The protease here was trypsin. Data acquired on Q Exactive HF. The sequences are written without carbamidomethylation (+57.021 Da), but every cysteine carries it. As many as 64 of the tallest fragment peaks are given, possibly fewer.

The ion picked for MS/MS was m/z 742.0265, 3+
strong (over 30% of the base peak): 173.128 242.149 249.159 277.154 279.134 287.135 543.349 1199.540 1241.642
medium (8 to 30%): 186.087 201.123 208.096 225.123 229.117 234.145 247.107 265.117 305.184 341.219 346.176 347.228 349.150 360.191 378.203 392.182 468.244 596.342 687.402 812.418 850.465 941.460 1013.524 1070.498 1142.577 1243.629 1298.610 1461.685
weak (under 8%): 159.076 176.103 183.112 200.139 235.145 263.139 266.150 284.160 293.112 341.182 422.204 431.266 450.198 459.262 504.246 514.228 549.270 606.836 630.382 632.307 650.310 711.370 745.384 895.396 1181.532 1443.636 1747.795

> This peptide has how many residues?
19 amino acid residues.

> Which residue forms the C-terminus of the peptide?
Lysine (K).

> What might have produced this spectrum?
LYTVTGQYVEEETDKYASK 0.99

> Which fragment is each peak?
{"y2": 234.145, "y3": 305.184, "y4": 468.244, "y5": 596.342, "y6": 711.370, "y7": 812.418, "y8": 941.460, "y9": 1070.498, "y10": 1199.540, "y11": 1298.610, "y12": 1461.685, "y15": 1747.795, "b2": 277.154, "b3": 378.203, "y10-18": 1181.532, "b3-18": 360.191, "b4-18": 459.262, "b7-18": 745.384, "a2": 249.159, "internal-TGQ": 287.135, "internal-GQY": 349.150, "internal-YVE": 392.182, "internal-TGQY": 450.198}
Apparently also in the isolation window: IQVEYYGSPVSLK, charge 2, m/z 741.90; its peaks: b2 242.149, b3 341.219, y3 347.228, y5 543.349, y6 630.382, y7 687.402, y8 850.465, y9 1013.524, y10 1142.577, y11 1241.642